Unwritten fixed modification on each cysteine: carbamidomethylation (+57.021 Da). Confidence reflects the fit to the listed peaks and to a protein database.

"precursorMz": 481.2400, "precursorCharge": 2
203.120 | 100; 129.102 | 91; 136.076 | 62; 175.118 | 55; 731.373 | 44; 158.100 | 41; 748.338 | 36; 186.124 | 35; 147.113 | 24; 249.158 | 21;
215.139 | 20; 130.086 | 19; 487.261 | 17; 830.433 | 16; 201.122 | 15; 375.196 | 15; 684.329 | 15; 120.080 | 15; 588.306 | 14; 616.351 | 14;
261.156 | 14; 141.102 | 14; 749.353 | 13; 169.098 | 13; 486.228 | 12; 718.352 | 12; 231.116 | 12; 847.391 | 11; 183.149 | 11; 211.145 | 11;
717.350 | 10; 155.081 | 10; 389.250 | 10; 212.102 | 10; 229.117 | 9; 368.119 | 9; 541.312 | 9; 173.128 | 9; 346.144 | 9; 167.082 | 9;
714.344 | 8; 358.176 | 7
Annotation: 203.120 is a2, 129.102 is y1-H2O, 731.373 is y6, 147.113 is y1, 130.086 is y1-NH3, 830.433 is y7, 375.196 is y3, 616.351 is y5, 261.156 is y2, 486.228 is y4-NH3, 231.116 is b2, 346.144 is b3, 714.344 is y6-NH3, 358.176 is y3-NH3
Leading candidate: MVDLQNNK
Estimated probability: 99%
Calculated monoisotopic mass: 960.4699 Da
Intensity explained: 43%
Backbone bonds with an ion: 6 of 7
From protein: Asporin (Aspn, A0A1W2Q6A1)
Species: Rattus norvegicus
Measured neutral mass: 960.465 Da
Stretches of unproven order: L4-Q5

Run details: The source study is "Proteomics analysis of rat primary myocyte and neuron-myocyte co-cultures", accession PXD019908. Organism(s): Rattus norvegicus. Proteins were proteolysed with trypsin. The peptides were measured on Q Exactive.